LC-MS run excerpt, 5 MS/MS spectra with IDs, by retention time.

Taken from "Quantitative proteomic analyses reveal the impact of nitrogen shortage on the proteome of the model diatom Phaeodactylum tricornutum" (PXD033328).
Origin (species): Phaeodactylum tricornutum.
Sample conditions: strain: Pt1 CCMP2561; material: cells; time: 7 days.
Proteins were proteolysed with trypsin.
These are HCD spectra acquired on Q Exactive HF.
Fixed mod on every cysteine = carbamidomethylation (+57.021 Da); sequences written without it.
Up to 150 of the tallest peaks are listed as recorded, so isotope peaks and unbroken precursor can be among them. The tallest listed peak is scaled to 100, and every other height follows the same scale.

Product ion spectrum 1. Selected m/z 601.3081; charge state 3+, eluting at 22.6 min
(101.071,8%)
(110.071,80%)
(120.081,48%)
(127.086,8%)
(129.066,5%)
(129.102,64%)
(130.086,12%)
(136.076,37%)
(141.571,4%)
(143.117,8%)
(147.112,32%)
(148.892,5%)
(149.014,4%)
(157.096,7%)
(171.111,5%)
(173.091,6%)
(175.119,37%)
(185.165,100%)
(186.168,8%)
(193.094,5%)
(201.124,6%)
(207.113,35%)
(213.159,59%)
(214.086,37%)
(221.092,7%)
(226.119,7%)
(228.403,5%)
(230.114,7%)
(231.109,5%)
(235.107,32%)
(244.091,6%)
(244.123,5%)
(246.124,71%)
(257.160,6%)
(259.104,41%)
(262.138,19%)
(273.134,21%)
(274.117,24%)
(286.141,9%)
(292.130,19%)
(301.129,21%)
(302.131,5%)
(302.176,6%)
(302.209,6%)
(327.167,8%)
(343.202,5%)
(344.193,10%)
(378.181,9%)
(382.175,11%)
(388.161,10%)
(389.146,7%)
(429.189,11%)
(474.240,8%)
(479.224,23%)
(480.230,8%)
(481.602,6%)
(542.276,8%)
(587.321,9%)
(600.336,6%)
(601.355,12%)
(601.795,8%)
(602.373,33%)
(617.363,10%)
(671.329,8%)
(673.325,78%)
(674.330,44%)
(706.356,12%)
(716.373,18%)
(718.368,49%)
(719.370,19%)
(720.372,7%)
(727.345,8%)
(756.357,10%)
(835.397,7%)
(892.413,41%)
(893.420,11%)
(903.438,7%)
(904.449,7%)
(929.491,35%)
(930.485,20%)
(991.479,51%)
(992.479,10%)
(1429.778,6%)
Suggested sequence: HYGALQGLDKQETVDK (confidence 0.90)
PTMs: none
Precursor mass error: +1.0 ppm
Share of listed intensity explained: 21%
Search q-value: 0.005
Order not fixed by the main ion series: H1-Y2, G3-A4, Q6-G7, L8-V14
Peak labels: Imm-Q (101.071); Imm-H (110.071); y1-H2O (129.102); y1-NH3 (130.086); Imm-Y (136.076); y1 (147.112); y2 (262.138); a2 (273.134); b2 (301.129); b2 isotope (302.131); y3-H2O (343.202); b4 (429.189); b5 (542.276); b7 (727.345)

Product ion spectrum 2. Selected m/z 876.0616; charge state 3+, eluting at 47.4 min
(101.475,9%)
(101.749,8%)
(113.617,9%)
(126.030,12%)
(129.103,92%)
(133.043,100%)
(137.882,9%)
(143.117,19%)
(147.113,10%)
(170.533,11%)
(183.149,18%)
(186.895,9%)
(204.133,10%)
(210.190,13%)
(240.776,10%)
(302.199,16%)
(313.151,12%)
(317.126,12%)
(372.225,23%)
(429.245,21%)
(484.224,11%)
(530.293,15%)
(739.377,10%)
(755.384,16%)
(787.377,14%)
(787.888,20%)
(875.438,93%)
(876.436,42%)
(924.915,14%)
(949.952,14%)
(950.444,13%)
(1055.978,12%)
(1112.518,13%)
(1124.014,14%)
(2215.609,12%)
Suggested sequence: GVCSNFLCDTRPGEEVQM[Oxidation]TGPAGK (confidence 0.90)
PTMs: oxidation on M18
Precursor mass error: +0.3 ppm
Share of listed intensity explained: 44%
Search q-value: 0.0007
Order not fixed by the main ion series: G1-C3, S4-L7, C8-D9, T10-M18, P21-A22
Peak labels: a2 (129.103); Imm-C(cam) (133.043); y1 (147.113); y2 (204.133); b3 (317.126); y4 (372.225); y5 (429.245); y6 (530.293); y15-CH4SO^2+ (755.384); y15^2+ (787.377); y17^2+ (924.915)

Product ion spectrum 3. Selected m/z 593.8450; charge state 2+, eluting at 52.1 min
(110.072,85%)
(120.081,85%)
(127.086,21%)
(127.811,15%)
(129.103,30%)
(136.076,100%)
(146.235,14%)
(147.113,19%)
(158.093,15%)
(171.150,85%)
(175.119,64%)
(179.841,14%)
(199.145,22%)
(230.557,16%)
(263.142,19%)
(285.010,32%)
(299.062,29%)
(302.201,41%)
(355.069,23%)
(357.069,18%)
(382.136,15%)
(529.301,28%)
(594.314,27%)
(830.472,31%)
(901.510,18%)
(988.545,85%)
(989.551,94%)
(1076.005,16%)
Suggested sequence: VVSASDAVALVR (confidence 0.90)
PTMs: none
Precursor mass error: +3.1 ppm
Share of listed intensity explained: 39%
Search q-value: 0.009
Order not fixed by the main ion series: S5-V11
Peak labels: y1-NH3 (158.093); a2 (171.150); y1 (175.119); b2 (199.145); y8 (830.472); y9 (901.510); y10 (988.545); y10 isotope (989.551)

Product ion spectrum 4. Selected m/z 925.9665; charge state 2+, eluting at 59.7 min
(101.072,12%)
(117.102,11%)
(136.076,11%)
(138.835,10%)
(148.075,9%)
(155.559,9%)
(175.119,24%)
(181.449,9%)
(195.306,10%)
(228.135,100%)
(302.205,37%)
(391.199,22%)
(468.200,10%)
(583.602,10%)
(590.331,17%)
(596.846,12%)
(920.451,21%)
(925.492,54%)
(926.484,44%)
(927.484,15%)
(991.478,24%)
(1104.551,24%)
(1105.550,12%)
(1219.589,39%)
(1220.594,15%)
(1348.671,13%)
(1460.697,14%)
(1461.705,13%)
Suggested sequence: VQYLQDLADQSGSGTIR (confidence 0.99)
PTMs: none
Precursor mass error: +0.8 ppm
Share of listed intensity explained: 53%
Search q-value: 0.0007
Order not fixed by the main ion series: V1-Q2, L4-Q5, D9-S11, G12-I16
Peak labels: Imm-Q (101.072); Imm-Y (136.076); y1 (175.119); b2 (228.135); b3 (391.199); y6 (590.331); y9 (920.451); y10 (991.478); y11 (1104.551); y11 isotope (1105.550); y12 (1219.589); y12 isotope (1220.594)

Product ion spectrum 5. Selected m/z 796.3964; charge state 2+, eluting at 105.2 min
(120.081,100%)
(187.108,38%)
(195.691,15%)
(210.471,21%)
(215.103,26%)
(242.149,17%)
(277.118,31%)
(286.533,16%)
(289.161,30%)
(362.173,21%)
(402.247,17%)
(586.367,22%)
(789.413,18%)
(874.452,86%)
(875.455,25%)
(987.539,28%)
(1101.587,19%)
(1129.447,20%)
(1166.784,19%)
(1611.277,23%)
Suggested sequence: DVFENLCQALINR (confidence 0.99)
PTMs: only the fixed ones
Precursor mass error: -2.6 ppm
Share of listed intensity explained: 75%
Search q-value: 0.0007
Order not fixed by the main ion series: D1-V2, C7-Q8, A9-L10, N12-R13
Peak labels: Imm-F (120.081); a2 (187.108); b2 (215.103); internal FE (277.118); y2 (289.161); b3 (362.173); y3 (402.247); y5 (586.367); y7 (874.452); y7 isotope (875.455); y8 (987.539); y9 (1101.587)